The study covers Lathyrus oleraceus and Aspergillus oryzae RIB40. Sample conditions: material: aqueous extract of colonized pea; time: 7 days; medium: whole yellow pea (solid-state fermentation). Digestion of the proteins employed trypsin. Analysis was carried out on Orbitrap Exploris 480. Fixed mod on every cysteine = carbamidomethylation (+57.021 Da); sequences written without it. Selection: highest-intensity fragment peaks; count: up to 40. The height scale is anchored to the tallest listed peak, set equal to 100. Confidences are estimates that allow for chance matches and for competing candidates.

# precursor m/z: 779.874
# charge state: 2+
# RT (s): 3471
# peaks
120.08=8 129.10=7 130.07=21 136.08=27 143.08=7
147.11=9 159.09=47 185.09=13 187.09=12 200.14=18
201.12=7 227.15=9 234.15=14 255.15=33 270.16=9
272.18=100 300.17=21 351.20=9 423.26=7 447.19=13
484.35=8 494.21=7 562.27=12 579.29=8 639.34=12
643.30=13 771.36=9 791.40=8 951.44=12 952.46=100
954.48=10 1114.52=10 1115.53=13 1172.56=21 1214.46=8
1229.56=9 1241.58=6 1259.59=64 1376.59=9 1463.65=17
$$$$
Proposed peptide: WLSGYPTDSELYK [secure, 99%]
PTMs: none; Calculated mass: 1557.7351 Da; Matched intensity: 62%; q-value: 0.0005; Observed mass: 1557.733 Da; Cleavage: one end was not made by the enzyme; Order taken from the database: W1-L2, P6-D8, S9-E10, L11-Y12
Annotation: 129.10 is y1-H2O, 136.08 is Imm-Y, 147.11 is y1, 159.09 is Imm-W, 201.12 is internal-LS, 272.18 is a2, 300.17 is b2, 423.26 is y3, 639.34 is y5, 643.30 is internal-PTDSEL, 771.36 is prec-NH3++, 952.46 is y8, 1115.53 is y9, 1172.56 is y10, 1241.58 is y11-H2O, 1259.59 is y11